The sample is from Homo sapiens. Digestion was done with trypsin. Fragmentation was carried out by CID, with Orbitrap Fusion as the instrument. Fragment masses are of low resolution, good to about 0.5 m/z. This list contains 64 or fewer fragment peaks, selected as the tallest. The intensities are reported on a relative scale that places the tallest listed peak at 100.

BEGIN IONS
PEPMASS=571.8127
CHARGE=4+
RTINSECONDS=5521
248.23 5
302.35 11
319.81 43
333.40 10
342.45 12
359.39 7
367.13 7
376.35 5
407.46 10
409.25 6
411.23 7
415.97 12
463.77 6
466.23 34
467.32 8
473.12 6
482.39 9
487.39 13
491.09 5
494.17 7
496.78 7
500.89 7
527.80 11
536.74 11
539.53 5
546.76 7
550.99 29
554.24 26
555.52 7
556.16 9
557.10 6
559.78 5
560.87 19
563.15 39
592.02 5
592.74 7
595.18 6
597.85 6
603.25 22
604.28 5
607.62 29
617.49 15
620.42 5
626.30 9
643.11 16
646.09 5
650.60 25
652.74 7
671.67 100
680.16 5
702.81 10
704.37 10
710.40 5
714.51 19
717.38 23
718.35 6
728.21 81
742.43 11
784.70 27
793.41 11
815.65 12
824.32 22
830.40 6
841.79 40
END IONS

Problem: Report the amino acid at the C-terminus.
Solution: Arginine, symbol R.

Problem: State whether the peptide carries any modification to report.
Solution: Yes. Modification entry: a TMT 6/10/11-plex tag on the N-terminus.

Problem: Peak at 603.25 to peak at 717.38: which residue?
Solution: Observed difference: 114.13. Matching residue: asparagine (N). Residue mass: 114.04.

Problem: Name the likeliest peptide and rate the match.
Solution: [TMT6plex]-RHDYWLLAGIINHGYAR
How sure: 0.99

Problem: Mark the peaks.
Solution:
ion	m/z
y3 +YAR	409.25
y4 +G	466.23
y5 +H	603.25
y5++	302.35
y6 +N	717.38
y7 +I	830.40
y7++	415.97
y9++ +GI	500.89
y10++ +A	536.74
y13++ +WLL	742.43
y14++ +Y	824.32
b3++ +[TMT6plex]-RHD	319.81
b6++ +YWL	550.99
b7++ +L	607.62
b8++ +A	643.11
b9++ +G	671.67
b10++ +I	728.21
b11++ +I	784.70
b12++ +N	841.79
b14+++ +HG	626.30
b16+++ +YA	704.37
y4 isotope	467.32
y5 isotope	604.28
y6 isotope	718.35